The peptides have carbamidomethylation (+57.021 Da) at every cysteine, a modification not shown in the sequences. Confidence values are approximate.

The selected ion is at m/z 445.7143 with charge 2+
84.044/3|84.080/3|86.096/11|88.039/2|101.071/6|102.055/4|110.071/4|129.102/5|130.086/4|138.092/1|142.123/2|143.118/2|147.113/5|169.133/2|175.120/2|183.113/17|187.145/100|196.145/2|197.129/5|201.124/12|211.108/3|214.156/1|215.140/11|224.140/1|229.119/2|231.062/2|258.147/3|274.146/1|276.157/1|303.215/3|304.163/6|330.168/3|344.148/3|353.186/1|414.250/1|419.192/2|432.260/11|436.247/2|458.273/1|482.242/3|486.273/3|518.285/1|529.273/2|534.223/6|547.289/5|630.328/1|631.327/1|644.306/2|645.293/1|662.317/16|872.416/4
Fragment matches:
  147.113 y1 +K
  303.215 y2 +R
  432.260 y3 +E
  547.289 y4 +D
  274.146 y4++
  662.317 y5 +D
  229.119 b2 +EV
  344.148 b3 +D
  129.102 y1-H2O
  130.086 y1-NH3
  414.250 y3-H2O
  529.273 y4-H2O
  644.306 y5-H2O
  645.293 y5-NH3
  211.108 b2-H2O
  102.055 a1
  201.124 a2
  84.044 imm E-H2O
  84.080 imm K-NH3
  88.039 imm D
Putative IDs: {"EVDDERK": "very high"}
Formula: C35H59N11O16
Error: -0.1 ppm
From protein: Small ribosomal subunit protein eS6 (RPS6, P62753)
Residues: 17-23
Organism: Homo sapiens
Neutral mass: 889.414 Da
Order not shown by the fragments: E1-V2

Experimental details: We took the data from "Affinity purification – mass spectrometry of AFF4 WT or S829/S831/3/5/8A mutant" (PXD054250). The biological material was derived from Homo sapiens. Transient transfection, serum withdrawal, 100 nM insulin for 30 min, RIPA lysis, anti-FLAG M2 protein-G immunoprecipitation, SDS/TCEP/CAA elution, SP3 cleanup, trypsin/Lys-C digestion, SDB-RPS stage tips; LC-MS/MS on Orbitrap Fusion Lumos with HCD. Proteolysis: trypsin. Analysis was carried out on Orbitrap Fusion Lumos. Fragment m/z values are singly charged equivalents where a charge could be assigned, and as recorded otherwise.